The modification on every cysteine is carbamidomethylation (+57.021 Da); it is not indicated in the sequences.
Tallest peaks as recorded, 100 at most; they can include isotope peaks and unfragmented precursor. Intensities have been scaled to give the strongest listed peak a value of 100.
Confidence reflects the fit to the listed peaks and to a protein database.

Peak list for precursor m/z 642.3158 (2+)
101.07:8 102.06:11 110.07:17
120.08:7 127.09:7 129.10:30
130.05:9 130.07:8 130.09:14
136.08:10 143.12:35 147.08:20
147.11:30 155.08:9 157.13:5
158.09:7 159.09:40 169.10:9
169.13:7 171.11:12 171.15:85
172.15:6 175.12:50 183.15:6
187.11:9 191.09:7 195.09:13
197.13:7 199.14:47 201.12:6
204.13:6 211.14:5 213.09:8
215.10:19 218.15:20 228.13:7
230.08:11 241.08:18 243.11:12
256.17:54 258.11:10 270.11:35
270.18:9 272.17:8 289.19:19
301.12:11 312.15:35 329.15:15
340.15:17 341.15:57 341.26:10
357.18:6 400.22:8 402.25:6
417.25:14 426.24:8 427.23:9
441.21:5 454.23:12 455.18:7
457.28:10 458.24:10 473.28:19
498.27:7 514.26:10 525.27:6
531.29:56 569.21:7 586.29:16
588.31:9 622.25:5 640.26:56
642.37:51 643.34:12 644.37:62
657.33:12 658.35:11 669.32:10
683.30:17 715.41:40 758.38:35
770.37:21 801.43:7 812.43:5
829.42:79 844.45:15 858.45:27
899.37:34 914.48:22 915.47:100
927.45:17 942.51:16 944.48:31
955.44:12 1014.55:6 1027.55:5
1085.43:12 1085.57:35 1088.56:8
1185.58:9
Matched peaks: 147.11 = y1, 218.15 = y2, 289.19 = y3, 417.25 = y4, 531.29 = y5, 644.37 = y6, 715.41 = y7, 944.48 = y9, 241.08 = b2, 340.15 = b3, 455.18 = b4, 640.26 = b6, 129.10 = y1-H2O, 130.09 = y1-NH3, 201.12 = y2-NH3, 400.22 = y4-NH3, 514.26 = y5-NH3, 812.43 = y8-NH3, 927.45 = y9-NH3, 622.25 = b6-H2O, 213.09 = a2, 301.12 = internal-DNA, 329.15 = internal-VDN, 427.23 = internal-ALNQ, 101.07 = imm Q, 102.06 = imm E
Likeliest peptide: [-17.0265]-QEVDNALNQAAK
Estimated probability: 99%
Mods: cyclisation to pyroglutamate on the N-terminus
Precursor error: +1.3 ppm
Organism: Streptomyces rimosus
Residues whose order the peaks leave open: Q1-E2

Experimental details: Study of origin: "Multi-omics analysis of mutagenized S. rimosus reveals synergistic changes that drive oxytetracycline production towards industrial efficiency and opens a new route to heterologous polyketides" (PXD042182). Species sampled: Streptomyces rimosus subsp. rimosus. Sample conditions: material: cells. Peptides were generated by digestion with trypsin. Acquisition instrument: Q Exactive HF. Peaks come from MaxQuant's processed lists, in which most multiply charged fragments are given as 1+.